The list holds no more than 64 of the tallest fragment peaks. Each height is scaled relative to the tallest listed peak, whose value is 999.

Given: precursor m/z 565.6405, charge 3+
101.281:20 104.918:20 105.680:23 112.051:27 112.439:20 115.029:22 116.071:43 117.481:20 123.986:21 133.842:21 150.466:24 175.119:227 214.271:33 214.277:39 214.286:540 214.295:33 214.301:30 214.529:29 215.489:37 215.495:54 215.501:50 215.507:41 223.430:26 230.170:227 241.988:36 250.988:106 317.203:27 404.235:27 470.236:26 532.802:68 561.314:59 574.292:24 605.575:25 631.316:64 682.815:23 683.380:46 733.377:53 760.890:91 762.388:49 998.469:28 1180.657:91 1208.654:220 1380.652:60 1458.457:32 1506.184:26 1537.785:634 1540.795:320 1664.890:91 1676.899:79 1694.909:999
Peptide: (tmt)-SSSK(tmt)SEGSPSQR, very strong, 99%
PTMs: a TMT 6/10/11-plex tag on the N-terminus and a TMT 6/10/11-plex tag on K4
Chemical formula: C63[13C]8H121N19[15N]2O26
Monoisotopic mass: 1693.9001 Da
Precursor mass error: -0.2 ppm
Order not fixed by the main ion series: S3-E6, P9-Q11
Fragment ions:
y1 175.119
whole tag 230.170
b1 317.203
b2 404.235
y4-NH3 470.236
b6^2+ 532.802
b7^2+ 561.314
y5 574.292
y6 631.316
a8 1180.657
b8 1208.654
parent 1694.909

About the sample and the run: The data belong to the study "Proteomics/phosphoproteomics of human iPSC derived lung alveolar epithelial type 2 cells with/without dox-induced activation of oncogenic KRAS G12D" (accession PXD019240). The origin of the sample is Homo sapiens. Tryptic digestion, TMT 10-plex labelling of eight samples, pooling, basic reversed-phase HPLC into 12 fractions; each fraction analysed directly for proteome and after phosphopeptide enrichment; HCD on Q Exactive HF-X; MaxQuant/Andromeda peak lists. Conditions of this sample: strain: iPSC line with NKX2-1 GFP and SFTPC tdTomato reporters; material: iPSC-derived alveolar epithelial type 2 cells; genotype: doxycycline-inducible KRAS G12D in AAVS1; extract: whole proteome; tmt mix: doxycycline vs vehicle. The proteins were cleaved with trypsin. Tandem mass spectra were obtained on Q Exactive HF-X. Fragment peaks have been charge-reduced to 1+ wherever their charge could be determined.